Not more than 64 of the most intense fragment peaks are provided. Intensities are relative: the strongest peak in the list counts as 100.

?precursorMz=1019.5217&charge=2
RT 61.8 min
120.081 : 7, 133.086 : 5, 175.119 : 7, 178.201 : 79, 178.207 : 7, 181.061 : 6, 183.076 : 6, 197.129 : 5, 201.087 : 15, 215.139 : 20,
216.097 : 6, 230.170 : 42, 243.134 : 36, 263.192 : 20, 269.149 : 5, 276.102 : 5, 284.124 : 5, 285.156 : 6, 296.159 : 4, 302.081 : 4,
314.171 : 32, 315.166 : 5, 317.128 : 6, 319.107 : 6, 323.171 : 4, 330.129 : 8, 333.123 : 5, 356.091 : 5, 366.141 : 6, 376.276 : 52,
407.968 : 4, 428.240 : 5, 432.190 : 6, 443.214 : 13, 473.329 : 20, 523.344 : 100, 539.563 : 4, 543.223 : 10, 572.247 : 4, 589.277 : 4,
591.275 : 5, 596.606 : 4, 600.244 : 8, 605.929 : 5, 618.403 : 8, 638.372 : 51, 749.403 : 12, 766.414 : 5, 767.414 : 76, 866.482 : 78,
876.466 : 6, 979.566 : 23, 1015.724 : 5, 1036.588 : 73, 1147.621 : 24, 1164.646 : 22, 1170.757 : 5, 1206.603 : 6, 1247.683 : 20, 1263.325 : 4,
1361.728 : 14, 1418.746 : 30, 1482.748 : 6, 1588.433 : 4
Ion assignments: 120.08 F immonium; 183.08 internal EA-H2O; 201.09 internal EA; 215.14 a2; 230.17 cleaved tag; 243.13 b2; 276.10 internal M(ox)Q; 285.16 internal LGN; 296.16 b3-H2O; 314.17 b3; 319.11 internal GNM(ox); 330.13 internal EAE; 333.12 internal M(ox)QG; 376.28 y1; 432.19 internal LGNM(ox); 443.21 b4; 523.34 y2; 638.37 y3; 749.40 y4-H2O; 767.41 y4; 866.48 y5; 979.57 y6; 1036.59 y7; 1147.62 y8-NH3; 1164.65 y8; 1247.68 y9-CH4SO; 1361.73 y10-CH4SO; 1418.75 y11-CH4SO; 1482.75 y11
Top hit: LEAELGNM(ox)QGLVEDFK(tmt) [0.99]
Modifications: oxidation on M8 and a TMT 6/10/11-plex tag on K16 | Chemical formula: C86[13C]4H145N20[15N]O30S | Theoretical neutral mass: 2037.0291 Da | Explained intensity: 73% | Protein match: Keratin, type II cytoskeletal 8 (Krt8, P11679) | Taxon: Mus musculus | Measured neutral mass: 2037.029 Da

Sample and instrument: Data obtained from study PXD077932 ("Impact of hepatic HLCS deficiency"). The sample material stems from Mus musculus. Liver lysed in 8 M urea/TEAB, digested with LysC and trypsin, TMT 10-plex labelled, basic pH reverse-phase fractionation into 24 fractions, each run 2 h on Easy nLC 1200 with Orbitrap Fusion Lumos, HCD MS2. Conditions of this sample: run type: fraction series; material: liver; genotype: Hlcs floxed; time: 24 h fasted; tmt mix: eGFP-injected control and iCre-injected Hlcs liver knockout; fraction: 23. The peptides come from proteins digested with trypsin. Acquired on Orbitrap Fusion Lumos with HCD.